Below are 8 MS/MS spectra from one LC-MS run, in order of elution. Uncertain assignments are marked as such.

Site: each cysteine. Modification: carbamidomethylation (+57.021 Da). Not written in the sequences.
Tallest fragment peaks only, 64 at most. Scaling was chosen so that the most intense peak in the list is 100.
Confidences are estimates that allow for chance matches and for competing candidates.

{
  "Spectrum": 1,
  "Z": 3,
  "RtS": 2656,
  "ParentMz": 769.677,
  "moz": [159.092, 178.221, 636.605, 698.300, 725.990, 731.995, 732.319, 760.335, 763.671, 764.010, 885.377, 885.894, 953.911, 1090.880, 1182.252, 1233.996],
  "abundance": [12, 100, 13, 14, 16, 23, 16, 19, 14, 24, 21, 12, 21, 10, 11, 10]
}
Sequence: LTWHSYPSEDDDKKDDK[+114.0429]N (25%); else LTWHSYPSEDDDK[+114.0429]KDDKN (15%); else LTWHSYPSEDDDKK[+114.0429]DDKN (15%); else something unlisted (45%)
Too few site-determining ions to place the modification firmly.
Measured neutral mass: 2306.009 Da
Peak annotations (top candidate): y(12)++ 760.335, y(14)++ 885.377, y(15)++ 953.911, y(16)+++ 698.300, prec-H2O+++ 763.671, prec-NH3+++ 764.010, W immonium 159.092

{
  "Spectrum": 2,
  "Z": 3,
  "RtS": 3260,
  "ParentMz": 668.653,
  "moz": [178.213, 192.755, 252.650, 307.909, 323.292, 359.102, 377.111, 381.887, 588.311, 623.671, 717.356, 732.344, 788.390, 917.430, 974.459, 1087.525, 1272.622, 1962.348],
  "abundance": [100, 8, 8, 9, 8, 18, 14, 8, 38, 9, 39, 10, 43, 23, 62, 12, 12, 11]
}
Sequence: CSELK[+114.0429]GQLGEAEGENLR (99%)
Formula: C80H134N26O32S; Protein: Centrosomal protein of 131 kDa (CEP131, Q9UPN4); Measured neutral mass: 2002.937 Da; Stretches of unproven order: C1-E3, L4-K5, G6-L8, G13-R17
Peak annotations: y(5) 588.311, y(6) 717.356, y(7) 788.390, y(9) 974.459, y(12) 1272.622, b(3) 377.111, b(5) 732.344, b(9) 1087.525, b(3)-H2O 359.102

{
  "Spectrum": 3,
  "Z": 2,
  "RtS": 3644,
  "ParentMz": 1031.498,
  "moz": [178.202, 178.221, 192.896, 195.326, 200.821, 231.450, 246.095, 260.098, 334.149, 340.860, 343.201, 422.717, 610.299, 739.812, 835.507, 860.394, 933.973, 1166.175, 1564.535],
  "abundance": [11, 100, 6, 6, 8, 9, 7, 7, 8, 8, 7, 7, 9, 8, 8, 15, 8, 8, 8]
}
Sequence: DKVSSK[+114.0429]NSLESYAFNMK (50%); else DK[+114.0429]VSSKNSLESYAFNMK (10%); else something unlisted (40%)
Too few site-determining ions to place the modification firmly.
Measured neutral mass: 2060.981 Da
Peak annotations (top candidate): y(5) 610.299, y(7) 860.394, b(3) 343.201

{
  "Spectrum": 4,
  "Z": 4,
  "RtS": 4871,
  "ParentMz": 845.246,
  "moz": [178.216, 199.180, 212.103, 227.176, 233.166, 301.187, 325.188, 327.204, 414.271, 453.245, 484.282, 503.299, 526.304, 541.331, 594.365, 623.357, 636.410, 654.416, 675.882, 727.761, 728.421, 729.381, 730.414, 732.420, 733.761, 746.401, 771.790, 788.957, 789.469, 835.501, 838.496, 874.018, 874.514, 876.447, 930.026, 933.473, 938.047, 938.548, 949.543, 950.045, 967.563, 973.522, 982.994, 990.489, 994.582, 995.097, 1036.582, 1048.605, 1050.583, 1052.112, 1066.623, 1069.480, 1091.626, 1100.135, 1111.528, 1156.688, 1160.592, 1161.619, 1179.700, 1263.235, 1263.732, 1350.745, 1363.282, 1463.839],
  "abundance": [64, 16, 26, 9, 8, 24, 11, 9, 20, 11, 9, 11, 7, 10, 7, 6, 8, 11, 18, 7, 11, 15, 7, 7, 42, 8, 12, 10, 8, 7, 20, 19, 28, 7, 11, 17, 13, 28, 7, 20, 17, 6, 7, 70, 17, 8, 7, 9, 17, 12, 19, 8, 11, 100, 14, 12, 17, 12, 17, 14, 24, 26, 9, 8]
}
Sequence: LLGGVTIAQGGVLPNIQAVLLPKKTESHK[+114.0429]PGK (40%); else LLGGVTIAQGGVLPNIQAVLLPKK[+114.0429]TESHKPGK (30%); else LLGGVTIAQGGVLPNIQAVLLPK[+114.0429]KTESHKPGK (20%)
Too few site-determining ions to place the modification firmly.
Protein: Histone H2A type 2-B (H2AC21, Q8IUE6); Measured neutral mass: 3376.955 Da
Peak annotations (top candidate): y(3) 301.187, y(11) 1350.745, y(11)++ 675.882, y(12) 1463.839, y(12)++ 732.420, y(13)++ 788.957, y(13)+++ 526.304, y(14)++ 838.496, y(15)++ 874.018, y(16)++ 938.047, y(17)++ 994.582, y(19)++ 1100.135, y(19)+++ 733.761, y(20)++ 1156.688, y(23)++ 1263.235, b(2) 227.176, b(6) 541.331, b(7) 654.416, b(11) 967.563, b(12) 1066.623, b(13) 1179.700, y(19)-NH3++ 1091.626, b(7)-H2O 636.410, b(9)-H2O 835.501, b(11)-H2O 949.543, b(12)-H2O 1048.605, a(2) 199.180, PN internal 212.103, LPN internal 325.188, LGGV internal 327.204, PNIQ internal 453.245, y(15)++ 13C 874.514, y(16)++ 13C 938.548, y(23)++ 13C 1263.732

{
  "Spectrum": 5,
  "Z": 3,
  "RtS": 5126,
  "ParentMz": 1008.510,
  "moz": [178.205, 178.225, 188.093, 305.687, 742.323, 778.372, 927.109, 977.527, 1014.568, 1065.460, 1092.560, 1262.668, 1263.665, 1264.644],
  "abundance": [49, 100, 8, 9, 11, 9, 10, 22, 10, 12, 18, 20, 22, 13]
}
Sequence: VCGDSDKGFVVINQK[+114.0429]GIDPFSLDALSK (55%); else something unlisted (45%)
Measured neutral mass: 3022.508 Da
Peak annotations: y(9) 977.527, y(10) 1092.560, y(12) 1262.668, b(10) 1065.460, y(12) 13C 1263.665

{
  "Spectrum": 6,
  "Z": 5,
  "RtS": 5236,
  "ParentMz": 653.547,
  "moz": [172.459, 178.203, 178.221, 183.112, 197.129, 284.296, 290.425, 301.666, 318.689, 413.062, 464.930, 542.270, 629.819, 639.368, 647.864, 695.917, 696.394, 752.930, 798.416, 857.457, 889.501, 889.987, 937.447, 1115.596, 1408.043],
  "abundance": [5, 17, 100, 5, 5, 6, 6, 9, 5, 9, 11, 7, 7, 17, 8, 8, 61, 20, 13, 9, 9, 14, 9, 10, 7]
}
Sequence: KDGNASGTTLLEALDCILPPTRPTDK[+114.0429]PLR (55%); else something unlisted (45%)
Measured neutral mass: 3262.699 Da
Peak annotations: y(10)++ 647.864, y(11)++ 696.394, y(12)++ 752.930, y(14)++ 889.501, b(13)++ 629.819

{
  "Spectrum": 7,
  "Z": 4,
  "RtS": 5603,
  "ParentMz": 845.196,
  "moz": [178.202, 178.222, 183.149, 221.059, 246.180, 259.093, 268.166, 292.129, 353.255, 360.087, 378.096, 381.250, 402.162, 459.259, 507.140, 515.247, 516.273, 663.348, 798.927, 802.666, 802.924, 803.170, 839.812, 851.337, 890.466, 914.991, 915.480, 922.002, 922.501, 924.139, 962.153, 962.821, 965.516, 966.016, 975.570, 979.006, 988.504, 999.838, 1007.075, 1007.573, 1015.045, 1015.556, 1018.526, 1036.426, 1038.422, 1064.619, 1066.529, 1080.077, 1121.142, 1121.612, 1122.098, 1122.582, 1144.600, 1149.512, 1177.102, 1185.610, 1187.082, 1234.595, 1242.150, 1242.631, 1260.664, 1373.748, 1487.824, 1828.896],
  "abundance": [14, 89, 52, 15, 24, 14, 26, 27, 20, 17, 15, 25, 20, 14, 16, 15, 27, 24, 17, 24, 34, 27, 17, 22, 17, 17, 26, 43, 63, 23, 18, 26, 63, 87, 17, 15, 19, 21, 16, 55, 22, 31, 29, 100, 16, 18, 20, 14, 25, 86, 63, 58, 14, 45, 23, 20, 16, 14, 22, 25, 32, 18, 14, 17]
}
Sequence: IGPILDTNALQGEVKPVLQK[+114.0429]LGQDEDMDVK (85%); else something unlisted (15%)
Formula: C146H245N39O50S; Protein: Serine/threonine-protein phosphatase 2A 65 kDa regulatory subunit A beta isoform (PPP2R1B, P30154); Measured neutral mass: 3376.755 Da; Stretches of unproven order: I1-G2, D6-A9, Q11-V14, P16-K20, G22-Q23, D24-D28, V29-K30
Peak annotations: y(2) 246.180, y(7) 851.337, y(9) 1036.426, y(10) 1149.512, y(15) 1828.896, y(16)++ 979.006, y(20)++ 1185.610, y(21)++ 1242.150, y(25)+++ 962.153, y(26)+++ 999.838, y(28)++++ 802.666, b(3) 268.166, b(4) 381.250, y(20)-NH3++ 1177.102, a(4) 353.255, DTNA internal 402.162, y(28)++++ 13C 802.924, y(28)++++ 13C2 803.170

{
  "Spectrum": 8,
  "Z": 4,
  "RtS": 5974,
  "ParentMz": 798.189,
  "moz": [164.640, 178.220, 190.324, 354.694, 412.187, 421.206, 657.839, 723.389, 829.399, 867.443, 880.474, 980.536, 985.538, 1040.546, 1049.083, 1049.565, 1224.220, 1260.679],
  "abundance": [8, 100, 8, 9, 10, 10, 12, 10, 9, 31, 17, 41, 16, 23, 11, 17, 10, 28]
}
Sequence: RWLPAGDALLQMITIHLPSPVTAQK[+114.0429]YR (60%); else something unlisted (40%)
Measured neutral mass: 3188.727 Da
Peak annotations: y(4)++ 354.694, y(6) 880.474, y(10) 1260.679, y(17)++ 1049.083, b(8) 867.443, b(9) 980.536, y(17)-NH3++ 1040.546, PAGDA internal 412.187

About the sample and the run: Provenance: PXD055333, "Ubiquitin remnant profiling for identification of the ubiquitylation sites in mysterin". The specimen is from Homo sapiens. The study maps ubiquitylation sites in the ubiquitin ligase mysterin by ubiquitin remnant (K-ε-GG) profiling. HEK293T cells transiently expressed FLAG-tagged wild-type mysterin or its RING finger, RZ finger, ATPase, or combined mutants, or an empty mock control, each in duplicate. Sample conditions: strain: HEK293T; material: cells; genotype: mysterin RING finger mutant (H4014N) overexpression; extract: K-ε-GG ubiquitin remnant peptide enrichment. Protease for the digest: trypsin. The peptide ions were fragmented by HCD; the mass spectrometer was Orbitrap Fusion Lumos.